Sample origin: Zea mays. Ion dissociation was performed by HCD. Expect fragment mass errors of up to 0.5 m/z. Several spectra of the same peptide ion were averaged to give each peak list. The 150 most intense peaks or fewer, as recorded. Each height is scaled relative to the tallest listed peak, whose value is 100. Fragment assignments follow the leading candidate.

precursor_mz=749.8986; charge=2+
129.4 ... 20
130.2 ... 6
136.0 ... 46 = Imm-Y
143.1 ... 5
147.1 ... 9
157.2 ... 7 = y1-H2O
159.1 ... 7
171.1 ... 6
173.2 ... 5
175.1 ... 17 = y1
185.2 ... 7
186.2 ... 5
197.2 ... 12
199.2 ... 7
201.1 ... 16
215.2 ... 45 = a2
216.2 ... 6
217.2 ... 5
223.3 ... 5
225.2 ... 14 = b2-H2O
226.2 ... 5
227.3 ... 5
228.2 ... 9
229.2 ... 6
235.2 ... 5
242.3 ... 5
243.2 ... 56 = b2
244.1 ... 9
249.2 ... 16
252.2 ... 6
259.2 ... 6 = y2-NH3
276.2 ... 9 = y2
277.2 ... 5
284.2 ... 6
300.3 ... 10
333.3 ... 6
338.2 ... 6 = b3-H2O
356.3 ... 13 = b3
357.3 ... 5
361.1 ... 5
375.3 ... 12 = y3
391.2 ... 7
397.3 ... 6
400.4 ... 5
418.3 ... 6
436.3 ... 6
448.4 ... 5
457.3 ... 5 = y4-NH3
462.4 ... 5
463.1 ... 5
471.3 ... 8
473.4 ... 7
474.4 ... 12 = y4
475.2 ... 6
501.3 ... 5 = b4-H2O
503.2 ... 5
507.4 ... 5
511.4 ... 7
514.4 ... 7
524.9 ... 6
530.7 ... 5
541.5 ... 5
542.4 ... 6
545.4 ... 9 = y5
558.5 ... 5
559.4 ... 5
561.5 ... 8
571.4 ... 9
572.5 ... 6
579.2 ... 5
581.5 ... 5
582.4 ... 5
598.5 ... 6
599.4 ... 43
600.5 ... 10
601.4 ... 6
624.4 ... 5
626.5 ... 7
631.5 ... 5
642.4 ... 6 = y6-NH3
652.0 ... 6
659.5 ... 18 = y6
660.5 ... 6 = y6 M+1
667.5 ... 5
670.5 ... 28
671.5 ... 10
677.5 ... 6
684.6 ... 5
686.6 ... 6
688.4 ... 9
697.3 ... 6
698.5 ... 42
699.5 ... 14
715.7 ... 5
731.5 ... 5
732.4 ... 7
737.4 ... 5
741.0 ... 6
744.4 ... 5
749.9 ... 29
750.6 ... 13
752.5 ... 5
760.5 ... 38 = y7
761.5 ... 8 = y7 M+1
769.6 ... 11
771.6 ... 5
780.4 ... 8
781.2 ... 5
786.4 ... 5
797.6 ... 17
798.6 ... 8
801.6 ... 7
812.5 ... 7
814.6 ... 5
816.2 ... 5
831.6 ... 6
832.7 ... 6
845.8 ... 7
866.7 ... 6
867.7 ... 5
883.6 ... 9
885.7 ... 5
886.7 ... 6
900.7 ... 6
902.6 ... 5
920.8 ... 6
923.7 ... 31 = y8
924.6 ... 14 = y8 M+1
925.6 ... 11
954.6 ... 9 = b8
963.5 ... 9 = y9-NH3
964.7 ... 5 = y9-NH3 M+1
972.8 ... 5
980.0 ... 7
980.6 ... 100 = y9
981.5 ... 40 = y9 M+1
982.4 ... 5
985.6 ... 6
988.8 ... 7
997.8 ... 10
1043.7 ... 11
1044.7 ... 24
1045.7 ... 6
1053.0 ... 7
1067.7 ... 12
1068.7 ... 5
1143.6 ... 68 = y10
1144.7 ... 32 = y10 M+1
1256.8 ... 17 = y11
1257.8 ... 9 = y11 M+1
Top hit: ELLYGYTNAVVTR
P(correct): 0.99
Other possibilities: none close
Elemental formula: C68H107N17O21 | Calculated monoisotopic mass: 1497.7827 Da | Bond coverage: 11 of 12 | Order not fixed by the main ion series: E1-L2